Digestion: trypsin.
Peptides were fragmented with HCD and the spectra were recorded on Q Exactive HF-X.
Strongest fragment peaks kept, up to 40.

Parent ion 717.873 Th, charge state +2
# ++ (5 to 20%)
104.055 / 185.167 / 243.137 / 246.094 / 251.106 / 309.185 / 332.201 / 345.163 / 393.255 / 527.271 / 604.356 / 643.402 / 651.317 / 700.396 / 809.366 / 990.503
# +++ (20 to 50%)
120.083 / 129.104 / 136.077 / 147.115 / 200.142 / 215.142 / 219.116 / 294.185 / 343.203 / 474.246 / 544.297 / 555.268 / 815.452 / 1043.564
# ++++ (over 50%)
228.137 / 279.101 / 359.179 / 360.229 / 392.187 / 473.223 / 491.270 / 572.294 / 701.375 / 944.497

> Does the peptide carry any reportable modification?
No reportable modification.

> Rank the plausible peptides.
1) YDLVEGDHIVFK (0.99)

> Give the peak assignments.
279.101 = b2+; 392.187 = b3+; 944.497 = y8+; 136.077 = immonium Y; 147.115 = y1+; 815.452 = y7+; 1043.564 = y9+; 129.104 = y1-H2O+; 294.185 = y2+; 120.083 = immonium F; 251.106 = a2+; 393.255 = y3+; 643.402 = y5+

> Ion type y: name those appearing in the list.
y1, y2, y3, y5, y7, y8 and y9.

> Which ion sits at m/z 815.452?
m/z 815.452: y7+, the last 7 residues (GDHIVFK), charge 1+.

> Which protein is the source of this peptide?
Hemolysin family protein (RAK27_15565, A0AAW9JWR3, Carnobacterium maltaromaticum), residues 402 to 413.